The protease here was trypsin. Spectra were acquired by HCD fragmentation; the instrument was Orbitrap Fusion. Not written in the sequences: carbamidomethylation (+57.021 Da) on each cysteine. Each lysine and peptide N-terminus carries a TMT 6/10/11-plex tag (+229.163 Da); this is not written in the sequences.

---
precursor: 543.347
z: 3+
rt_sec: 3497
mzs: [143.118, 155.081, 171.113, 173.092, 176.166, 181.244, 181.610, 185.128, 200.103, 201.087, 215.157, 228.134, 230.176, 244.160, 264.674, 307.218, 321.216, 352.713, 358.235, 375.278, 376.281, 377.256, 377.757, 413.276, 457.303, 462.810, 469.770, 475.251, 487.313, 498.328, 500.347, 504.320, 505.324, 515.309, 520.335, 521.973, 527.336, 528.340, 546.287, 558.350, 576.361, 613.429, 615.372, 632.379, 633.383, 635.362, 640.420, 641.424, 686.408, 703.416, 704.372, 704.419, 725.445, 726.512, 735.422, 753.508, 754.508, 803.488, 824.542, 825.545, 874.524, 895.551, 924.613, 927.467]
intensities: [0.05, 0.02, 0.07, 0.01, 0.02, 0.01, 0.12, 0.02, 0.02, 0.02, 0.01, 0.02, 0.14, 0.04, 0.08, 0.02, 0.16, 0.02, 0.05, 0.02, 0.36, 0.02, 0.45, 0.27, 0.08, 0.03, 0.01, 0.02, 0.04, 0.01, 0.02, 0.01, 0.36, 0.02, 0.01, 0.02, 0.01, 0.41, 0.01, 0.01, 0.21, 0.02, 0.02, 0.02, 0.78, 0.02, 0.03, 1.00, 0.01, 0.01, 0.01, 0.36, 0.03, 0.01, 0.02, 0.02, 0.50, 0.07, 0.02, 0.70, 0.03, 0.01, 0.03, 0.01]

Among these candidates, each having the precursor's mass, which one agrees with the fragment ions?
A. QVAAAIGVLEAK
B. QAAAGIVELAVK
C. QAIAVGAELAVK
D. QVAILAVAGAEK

Candidate D, QVAILAVAGAEK. Counting the matched b and y ions gives 5 for A, 2 for B, 2 for C and 15 for D.

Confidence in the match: 0.99
Peaks accounted for:
- 143.118: int. VA-CO
- 171.113: int. VA
- 185.128: int. AI
- 200.103: int. AGA
- 201.087: int. AE
- 228.134: int. VAG
- 244.160: y2-H2O^2
- 352.713: y5^2
- 358.235: b1
- 376.281: y1
- 457.303: b2
- 487.313: y2-H2O
- 500.347: a3
- 505.324: y2
- 528.340: b3
- 558.350: y3-H2O
- 576.361: y3
- 613.429: a4
- 615.372: y4-H2O
- 633.383: y4
- 641.424: b4
- 686.408: y5-H2O
- 704.419: y5
- 726.512: a5
- 754.508: b5
- 803.488: y6
- 825.545: b6
- 874.524: y7
- 924.613: b7